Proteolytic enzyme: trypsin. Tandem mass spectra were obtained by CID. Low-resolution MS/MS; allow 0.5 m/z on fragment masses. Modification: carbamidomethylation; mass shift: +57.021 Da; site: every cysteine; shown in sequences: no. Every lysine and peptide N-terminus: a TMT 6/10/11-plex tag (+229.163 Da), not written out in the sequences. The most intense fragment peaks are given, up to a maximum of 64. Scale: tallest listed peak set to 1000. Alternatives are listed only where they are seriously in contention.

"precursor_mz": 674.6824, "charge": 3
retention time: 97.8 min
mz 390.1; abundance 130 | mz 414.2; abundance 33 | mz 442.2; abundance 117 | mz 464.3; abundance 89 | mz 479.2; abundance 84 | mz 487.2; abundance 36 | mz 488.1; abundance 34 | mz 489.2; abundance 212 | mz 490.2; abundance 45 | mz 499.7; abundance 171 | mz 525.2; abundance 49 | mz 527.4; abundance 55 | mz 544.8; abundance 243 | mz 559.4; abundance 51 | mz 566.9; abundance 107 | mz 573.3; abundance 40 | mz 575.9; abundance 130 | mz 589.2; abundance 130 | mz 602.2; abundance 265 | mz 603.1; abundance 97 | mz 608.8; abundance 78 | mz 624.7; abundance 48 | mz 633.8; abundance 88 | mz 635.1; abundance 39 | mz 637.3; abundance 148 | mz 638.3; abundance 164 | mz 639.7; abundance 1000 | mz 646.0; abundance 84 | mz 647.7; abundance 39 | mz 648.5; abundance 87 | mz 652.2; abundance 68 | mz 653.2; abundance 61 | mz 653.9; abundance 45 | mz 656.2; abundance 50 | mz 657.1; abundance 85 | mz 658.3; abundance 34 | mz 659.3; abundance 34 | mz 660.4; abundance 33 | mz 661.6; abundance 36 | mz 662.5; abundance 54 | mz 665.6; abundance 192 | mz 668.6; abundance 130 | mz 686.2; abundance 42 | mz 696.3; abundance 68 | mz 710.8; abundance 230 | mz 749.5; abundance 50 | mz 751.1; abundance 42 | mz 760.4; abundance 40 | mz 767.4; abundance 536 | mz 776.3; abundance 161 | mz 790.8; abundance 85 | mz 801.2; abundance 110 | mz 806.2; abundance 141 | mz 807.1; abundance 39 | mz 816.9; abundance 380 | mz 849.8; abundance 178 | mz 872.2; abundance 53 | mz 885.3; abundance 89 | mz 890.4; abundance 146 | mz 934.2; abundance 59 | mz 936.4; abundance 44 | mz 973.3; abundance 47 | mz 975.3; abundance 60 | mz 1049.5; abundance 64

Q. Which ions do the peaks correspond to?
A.
y3 +FHS 390.1
y4 +V 489.2
y5 +L 602.2
y7 +GF 806.2
b2 +LA 414.2
b7 975.3
b8^2 +L 544.8
b9^2 +Q 608.8
b10^2 +G 637.3
b11^2 +F 710.8
b12^2 +L 767.4
b13^2 +V 816.9
b14^2 or a6 890.4
parent-18^3 668.6
y4 M+1 490.2
y7 M+1 807.1

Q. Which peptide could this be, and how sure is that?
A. LADQCTGLQGFLVFHS (prob. 0.99)

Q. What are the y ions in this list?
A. y3, y4, y5 and y7.

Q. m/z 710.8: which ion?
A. For m/z 710.8, the assignment is b11^2: the first 11 residues (LADQCTGLQGF), charge 2+.

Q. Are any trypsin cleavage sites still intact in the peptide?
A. No site was missed.

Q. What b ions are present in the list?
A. b2, b7, b8, b9, b10, b11, b12 and b13.